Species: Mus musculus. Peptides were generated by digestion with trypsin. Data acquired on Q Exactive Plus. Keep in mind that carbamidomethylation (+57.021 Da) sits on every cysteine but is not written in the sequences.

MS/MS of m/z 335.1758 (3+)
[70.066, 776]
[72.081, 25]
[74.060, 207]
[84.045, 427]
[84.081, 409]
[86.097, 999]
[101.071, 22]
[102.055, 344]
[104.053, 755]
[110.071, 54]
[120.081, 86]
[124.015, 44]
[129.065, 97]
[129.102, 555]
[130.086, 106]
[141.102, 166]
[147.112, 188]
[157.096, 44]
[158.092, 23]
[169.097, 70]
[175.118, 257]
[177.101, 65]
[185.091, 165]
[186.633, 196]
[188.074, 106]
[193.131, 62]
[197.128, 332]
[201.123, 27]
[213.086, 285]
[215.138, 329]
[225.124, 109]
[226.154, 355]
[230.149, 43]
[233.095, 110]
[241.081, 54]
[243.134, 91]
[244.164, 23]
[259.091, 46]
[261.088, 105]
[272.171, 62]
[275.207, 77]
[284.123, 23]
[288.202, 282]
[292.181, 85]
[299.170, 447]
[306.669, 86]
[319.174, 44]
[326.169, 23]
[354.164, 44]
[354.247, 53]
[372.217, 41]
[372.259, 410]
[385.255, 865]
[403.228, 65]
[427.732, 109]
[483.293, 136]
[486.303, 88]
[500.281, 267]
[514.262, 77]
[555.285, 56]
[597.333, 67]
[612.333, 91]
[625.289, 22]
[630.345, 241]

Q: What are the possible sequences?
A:
1. MEIEEPKK	0.98

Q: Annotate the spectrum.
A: immonium P 70.066, y1^2 74.060, immonium E-18 84.045, immonium K-17 84.081, immonium L/I 86.097, immonium E 102.055, immonium M 104.053, y1-18 129.102, y1-17 130.086, y1 147.112, y3^2 186.633, a2 233.095, b2 261.088, y2 275.207, y5-18^2 306.669, y3-18 354.247, y6^2 372.217, y3 372.259, y7-18^2 427.732, y4-18 483.293, y5-18 612.333, y5 630.345

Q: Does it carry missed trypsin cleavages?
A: 1 missed, following K7.

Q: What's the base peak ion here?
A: m/z 86.097, ion immonium L/I, the immonium ion of leucine or isoleucine.

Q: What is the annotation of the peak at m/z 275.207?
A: The peak at m/z 275.207 is y2: the last 2 residues (KK), charge 1+.

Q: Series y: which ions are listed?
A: y1, y2, y3, y5 and y6.